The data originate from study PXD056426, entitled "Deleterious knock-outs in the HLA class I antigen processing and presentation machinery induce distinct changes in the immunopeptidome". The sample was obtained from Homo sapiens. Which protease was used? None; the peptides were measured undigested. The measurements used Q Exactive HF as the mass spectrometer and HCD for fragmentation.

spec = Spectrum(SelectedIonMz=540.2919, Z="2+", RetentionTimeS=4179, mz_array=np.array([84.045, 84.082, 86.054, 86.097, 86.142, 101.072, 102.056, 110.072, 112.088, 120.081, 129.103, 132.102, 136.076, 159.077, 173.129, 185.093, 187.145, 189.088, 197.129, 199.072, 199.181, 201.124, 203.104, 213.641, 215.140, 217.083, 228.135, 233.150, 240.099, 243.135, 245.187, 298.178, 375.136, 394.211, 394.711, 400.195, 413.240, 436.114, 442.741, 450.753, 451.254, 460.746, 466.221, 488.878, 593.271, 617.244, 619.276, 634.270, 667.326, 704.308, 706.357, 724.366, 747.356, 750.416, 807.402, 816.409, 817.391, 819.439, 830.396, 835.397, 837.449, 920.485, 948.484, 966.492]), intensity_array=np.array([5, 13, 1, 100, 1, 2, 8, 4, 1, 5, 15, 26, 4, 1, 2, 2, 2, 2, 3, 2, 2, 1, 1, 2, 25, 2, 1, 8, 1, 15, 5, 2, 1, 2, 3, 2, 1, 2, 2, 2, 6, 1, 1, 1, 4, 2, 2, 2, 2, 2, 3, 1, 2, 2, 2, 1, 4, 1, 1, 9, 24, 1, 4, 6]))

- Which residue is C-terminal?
  L/I, that is, leucine or isoleucine.

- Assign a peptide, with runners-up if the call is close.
  LESGRYELL 0.99

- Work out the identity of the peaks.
  84.05 immonium E-H2O
86.10 immonium L/I
102.06 immonium E
112.09 immonium R-NH3
132.10 y1
136.08 immonium Y
189.09 ES-CO internal
199.07 ES-H2O internal
215.14 a2
217.08 ES internal
243.14 b2
245.19 y2
706.36 b6
750.42 y6
807.40 a7
817.39 b7-H2O
819.44 y7-H2O
835.40 b7
837.45 y7
920.49 a8
948.48 b8
966.49 y8